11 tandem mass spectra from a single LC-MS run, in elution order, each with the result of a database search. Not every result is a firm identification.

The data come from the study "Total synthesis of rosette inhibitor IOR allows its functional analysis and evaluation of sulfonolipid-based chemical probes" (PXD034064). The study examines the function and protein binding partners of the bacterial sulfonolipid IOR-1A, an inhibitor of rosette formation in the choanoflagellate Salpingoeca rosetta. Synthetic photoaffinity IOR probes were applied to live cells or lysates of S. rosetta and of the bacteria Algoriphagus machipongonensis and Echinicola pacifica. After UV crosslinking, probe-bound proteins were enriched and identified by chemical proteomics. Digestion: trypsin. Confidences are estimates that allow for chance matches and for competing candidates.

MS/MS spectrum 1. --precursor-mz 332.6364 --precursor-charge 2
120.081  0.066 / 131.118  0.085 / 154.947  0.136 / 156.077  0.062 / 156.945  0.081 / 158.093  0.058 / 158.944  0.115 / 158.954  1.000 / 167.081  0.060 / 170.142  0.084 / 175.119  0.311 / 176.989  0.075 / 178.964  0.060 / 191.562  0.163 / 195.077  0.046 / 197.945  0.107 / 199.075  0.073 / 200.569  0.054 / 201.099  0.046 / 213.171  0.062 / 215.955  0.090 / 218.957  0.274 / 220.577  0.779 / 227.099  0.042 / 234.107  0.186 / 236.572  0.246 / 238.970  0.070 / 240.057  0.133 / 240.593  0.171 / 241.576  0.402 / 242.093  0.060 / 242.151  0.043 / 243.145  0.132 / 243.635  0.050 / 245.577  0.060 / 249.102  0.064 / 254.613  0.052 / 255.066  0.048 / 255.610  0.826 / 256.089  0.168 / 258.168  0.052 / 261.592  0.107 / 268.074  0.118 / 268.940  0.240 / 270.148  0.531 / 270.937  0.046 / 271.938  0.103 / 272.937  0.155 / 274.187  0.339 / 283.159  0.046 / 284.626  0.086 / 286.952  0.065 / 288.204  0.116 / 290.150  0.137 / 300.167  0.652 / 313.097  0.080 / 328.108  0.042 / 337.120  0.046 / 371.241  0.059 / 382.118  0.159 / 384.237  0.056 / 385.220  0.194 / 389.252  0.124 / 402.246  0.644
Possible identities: no confident match

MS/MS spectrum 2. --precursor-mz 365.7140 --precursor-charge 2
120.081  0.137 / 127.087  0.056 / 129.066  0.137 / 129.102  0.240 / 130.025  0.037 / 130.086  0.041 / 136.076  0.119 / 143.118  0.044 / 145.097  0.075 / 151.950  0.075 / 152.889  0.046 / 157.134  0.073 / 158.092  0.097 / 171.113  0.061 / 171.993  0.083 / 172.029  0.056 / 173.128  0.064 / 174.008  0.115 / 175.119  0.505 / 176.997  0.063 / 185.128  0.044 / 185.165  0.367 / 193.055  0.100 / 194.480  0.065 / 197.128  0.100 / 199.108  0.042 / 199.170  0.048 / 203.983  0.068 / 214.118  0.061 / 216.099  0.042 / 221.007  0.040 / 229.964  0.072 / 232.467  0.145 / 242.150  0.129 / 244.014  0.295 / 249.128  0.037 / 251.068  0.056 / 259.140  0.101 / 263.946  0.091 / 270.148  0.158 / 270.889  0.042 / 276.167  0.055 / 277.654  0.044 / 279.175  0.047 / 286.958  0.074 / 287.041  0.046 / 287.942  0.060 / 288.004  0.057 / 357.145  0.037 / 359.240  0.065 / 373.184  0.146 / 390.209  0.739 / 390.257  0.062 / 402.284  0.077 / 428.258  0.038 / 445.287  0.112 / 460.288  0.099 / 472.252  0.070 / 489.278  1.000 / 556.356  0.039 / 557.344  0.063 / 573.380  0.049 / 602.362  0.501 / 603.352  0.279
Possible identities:
1. GALVNTR (prob. 80%)
Fragment assignments: 129.066 (b2), 157.134 (int AL-28), 158.092 (y1-17), 175.119 (y1), 185.128 (int AL), 214.118 (int VN), 216.099 (int NT), 242.150 (b3), 259.140 (y2-17), 276.167 (y2), 373.184 (y3-17), 390.209 (y3), 472.252 (y4-17), 489.278 (y4), 602.362 (y5)

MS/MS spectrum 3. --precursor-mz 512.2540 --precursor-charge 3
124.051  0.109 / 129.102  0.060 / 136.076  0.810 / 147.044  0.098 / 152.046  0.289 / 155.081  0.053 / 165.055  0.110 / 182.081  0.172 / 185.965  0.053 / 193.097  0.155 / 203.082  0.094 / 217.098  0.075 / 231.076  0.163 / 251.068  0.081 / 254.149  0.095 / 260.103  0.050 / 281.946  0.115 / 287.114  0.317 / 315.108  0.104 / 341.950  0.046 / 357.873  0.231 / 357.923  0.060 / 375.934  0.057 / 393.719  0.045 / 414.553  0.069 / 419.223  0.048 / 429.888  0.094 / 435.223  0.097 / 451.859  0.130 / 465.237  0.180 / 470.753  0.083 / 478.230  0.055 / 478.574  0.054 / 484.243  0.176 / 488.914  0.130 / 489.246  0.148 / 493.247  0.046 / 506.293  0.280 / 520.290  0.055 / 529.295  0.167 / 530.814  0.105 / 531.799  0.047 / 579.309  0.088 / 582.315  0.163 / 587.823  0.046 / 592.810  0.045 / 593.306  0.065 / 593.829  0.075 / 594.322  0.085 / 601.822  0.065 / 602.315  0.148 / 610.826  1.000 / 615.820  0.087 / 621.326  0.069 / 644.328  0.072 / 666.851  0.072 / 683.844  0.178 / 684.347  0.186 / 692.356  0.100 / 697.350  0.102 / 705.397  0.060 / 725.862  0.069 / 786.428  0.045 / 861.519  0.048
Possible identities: no reliable match

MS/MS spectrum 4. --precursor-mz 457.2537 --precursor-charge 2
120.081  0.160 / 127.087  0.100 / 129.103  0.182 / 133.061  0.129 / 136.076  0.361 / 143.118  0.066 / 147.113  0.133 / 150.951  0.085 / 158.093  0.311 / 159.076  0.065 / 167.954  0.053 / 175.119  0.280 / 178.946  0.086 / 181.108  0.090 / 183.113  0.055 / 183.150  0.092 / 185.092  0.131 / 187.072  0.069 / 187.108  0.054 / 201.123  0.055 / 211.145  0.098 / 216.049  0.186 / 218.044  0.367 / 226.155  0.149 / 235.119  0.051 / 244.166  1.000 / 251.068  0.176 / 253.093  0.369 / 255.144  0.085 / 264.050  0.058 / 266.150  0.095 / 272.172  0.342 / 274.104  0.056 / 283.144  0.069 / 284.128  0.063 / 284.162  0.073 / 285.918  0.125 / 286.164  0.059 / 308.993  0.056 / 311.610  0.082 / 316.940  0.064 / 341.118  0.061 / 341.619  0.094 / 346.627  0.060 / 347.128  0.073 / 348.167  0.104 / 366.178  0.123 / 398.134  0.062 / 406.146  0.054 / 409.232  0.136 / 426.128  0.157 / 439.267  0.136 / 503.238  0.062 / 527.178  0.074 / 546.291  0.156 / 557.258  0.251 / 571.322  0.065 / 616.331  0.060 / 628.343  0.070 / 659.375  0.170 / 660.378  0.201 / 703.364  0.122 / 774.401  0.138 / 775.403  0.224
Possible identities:
1. IPSVSADPK (prob. 65%)
Fragment assignments: 129.103 (y1-18), 147.113 (y1), 183.150 (a2), 211.145 (b2), 226.155 (y2-18), 244.166 (y2), 616.331 (y6), 703.364 (y7)

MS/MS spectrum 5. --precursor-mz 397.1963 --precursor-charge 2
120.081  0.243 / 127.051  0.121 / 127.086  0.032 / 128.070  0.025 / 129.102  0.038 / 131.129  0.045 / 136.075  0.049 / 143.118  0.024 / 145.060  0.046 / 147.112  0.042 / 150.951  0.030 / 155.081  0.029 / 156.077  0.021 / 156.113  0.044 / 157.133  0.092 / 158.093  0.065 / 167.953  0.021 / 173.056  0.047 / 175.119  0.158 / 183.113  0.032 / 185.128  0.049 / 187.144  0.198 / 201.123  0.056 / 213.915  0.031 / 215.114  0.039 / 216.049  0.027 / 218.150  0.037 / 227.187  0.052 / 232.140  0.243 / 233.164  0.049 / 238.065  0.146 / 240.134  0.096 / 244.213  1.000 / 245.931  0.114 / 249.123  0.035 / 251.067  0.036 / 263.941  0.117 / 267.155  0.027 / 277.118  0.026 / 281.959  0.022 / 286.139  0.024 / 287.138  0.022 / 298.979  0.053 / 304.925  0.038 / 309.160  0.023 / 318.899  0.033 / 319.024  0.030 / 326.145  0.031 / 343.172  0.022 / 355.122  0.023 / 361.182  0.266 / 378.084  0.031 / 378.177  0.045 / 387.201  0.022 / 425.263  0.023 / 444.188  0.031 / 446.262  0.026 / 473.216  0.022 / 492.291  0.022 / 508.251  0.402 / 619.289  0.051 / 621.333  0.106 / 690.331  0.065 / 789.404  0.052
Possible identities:
1. GDLFEGR (prob. 90%)
Fragment assignments: 120.081 (imm. F), 145.060 (a2), 158.093 (y1-17), 173.056 (b2), 175.119 (y1), 215.114 (y2-17), 232.140 (y2), 286.139 (b3), 343.172 (y3-18), 361.182 (y3), 508.251 (y4), 621.333 (y5)

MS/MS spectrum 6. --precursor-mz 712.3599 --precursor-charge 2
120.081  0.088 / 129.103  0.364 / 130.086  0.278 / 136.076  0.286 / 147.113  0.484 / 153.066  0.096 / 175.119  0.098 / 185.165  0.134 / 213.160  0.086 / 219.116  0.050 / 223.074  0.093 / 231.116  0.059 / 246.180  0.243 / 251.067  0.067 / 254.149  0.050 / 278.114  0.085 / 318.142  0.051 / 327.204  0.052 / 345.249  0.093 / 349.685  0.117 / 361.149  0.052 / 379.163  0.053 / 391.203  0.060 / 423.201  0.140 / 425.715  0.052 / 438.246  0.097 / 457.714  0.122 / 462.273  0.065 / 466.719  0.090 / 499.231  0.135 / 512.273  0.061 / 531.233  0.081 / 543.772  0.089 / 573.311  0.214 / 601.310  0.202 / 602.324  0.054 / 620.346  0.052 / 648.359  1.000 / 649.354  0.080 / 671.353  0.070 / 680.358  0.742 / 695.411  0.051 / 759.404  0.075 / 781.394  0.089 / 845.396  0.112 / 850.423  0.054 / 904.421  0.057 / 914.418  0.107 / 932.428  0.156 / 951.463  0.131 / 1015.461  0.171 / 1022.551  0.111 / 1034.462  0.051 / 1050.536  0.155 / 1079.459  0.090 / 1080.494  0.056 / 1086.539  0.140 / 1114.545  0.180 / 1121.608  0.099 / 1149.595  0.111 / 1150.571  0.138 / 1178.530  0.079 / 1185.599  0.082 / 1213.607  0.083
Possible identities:
1. (pyro)-QGIRYPM(ox)SM(ox)VVK (prob. 75%)
Fragment assignments: 129.103 (y1-18), 130.086 (y1-17), 136.076 (imm. Y), 147.113 (y1), 246.180 (y2), 254.149 (a3), 345.249 (y3), 349.685 (b6(2+)), 423.201 (b7(2+)), 438.246 (b4), 457.714 (b8-18(2+)), 466.719 (b8(2+)), 531.233 (b9-18(2+)), 573.311 (a5), 601.310 (b5), 680.358 (b6-18), 759.404 (y7-64), 781.394 (b7-64), 845.396 (b7), 914.418 (b8-18), 932.428 (b8), 1015.461 (b9-64), 1079.459 (b9), 1178.530 (b10), 1213.607 (b11-64)

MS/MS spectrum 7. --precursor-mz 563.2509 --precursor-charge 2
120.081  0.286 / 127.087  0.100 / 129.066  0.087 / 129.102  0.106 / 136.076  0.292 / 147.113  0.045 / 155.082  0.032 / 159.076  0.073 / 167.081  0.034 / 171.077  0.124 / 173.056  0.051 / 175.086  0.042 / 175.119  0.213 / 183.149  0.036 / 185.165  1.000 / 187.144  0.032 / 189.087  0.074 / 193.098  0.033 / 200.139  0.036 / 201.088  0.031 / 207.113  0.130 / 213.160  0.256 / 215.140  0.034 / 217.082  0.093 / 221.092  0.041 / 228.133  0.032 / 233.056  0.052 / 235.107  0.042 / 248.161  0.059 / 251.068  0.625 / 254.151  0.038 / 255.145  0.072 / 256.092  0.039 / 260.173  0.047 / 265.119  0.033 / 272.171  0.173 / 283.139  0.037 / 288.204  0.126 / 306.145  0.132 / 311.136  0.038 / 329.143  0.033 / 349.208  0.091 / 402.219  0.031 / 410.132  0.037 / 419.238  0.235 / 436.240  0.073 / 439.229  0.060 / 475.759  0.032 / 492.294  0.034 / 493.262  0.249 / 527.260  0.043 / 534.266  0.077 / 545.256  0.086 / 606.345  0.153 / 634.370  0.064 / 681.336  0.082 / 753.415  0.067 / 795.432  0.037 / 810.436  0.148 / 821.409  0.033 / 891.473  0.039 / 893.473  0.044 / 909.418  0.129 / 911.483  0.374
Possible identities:
1. TDGGNFDFPR (prob. 95%)
Fragment assignments: 120.081 (imm. F), 175.119 (y1), 189.087 (a2), 217.082 (b2), 255.145 (y2-17), 256.092 (b3-18), 272.171 (y2), 419.238 (y3), 534.266 (y4), 681.336 (y5), 909.418 (y8)

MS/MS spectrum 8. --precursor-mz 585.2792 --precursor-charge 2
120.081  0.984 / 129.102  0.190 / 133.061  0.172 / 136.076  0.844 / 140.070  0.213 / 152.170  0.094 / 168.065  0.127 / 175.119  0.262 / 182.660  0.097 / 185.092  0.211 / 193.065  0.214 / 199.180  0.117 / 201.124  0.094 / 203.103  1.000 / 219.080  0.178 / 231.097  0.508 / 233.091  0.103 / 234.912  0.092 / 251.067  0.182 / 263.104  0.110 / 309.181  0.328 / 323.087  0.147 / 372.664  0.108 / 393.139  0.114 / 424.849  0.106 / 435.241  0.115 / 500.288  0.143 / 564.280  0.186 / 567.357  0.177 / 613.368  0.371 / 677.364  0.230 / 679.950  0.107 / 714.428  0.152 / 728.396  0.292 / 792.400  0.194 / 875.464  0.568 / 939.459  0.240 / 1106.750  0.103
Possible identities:
1. TEFDLEM(ox)IR (prob. 95%)
Fragment assignments: 120.081 (imm. F), 175.119 (y1), 203.103 (a2), 231.097 (b2), 435.241 (y3), 564.280 (y4), 613.368 (y5-64), 677.364 (y5), 728.396 (y6-64), 875.464 (y7-64), 939.459 (y7)

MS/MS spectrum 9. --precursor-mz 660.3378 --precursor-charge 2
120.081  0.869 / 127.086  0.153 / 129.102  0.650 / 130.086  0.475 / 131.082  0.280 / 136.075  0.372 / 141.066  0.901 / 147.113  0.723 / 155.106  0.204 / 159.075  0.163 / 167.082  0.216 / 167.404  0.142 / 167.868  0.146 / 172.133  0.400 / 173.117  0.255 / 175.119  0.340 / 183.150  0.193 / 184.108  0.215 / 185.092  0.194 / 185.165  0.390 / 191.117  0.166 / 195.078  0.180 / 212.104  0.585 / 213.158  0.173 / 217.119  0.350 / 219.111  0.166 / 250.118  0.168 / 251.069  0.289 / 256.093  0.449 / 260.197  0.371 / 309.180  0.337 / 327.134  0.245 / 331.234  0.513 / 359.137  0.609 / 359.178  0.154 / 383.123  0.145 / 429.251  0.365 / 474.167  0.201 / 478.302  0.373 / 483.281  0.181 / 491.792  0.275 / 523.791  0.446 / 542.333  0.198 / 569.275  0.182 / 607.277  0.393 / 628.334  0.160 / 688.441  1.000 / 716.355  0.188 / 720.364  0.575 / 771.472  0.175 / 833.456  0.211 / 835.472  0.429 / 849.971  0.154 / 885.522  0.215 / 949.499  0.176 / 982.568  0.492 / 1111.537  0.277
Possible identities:
1. GTDPNM(ox)PLFALK (prob. 99%)
Fragment assignments: 120.081 (imm. F), 129.102 (y1-18), 130.086 (y1-17), 131.082 (a2), 141.066 (b2-18), 147.113 (y1), 159.075 (b2), 256.093 (b3-18), 260.197 (y2), 331.234 (y3), 359.137 (int PNM(ox)), 429.251 (int PLFA), 474.167 (int DPNM(ox)), 478.302 (y4), 491.792 (y9-64(2+)), 523.791 (y9(2+)), 542.333 (int PLFAL), 569.275 (int PNM(ox)PL), 628.334 (prec-64(2+)), 688.441 (y6), 771.472 (y7-64), 835.472 (y7), 885.522 (y8-64), 982.568 (y9-64)

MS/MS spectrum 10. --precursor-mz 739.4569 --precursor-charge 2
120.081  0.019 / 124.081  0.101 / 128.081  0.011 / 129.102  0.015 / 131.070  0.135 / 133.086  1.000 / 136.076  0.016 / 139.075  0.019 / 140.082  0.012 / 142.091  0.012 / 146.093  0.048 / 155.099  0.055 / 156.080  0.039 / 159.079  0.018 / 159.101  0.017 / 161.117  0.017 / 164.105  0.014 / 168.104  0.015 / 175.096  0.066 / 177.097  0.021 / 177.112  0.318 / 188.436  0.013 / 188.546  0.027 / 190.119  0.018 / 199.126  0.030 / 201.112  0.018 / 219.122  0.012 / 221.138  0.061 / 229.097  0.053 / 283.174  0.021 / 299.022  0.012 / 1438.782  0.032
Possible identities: no reliable match

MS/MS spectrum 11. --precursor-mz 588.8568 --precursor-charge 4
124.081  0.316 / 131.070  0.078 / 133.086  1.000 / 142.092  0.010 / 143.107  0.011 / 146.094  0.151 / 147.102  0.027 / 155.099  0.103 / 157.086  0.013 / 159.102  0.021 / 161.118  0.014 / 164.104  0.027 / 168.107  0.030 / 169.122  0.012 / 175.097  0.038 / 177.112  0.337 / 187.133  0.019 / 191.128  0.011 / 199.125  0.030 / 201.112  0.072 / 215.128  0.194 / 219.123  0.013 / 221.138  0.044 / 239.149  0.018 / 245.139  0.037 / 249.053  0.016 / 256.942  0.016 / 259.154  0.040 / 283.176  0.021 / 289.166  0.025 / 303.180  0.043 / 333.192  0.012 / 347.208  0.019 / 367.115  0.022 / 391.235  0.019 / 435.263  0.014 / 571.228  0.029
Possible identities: no reliable match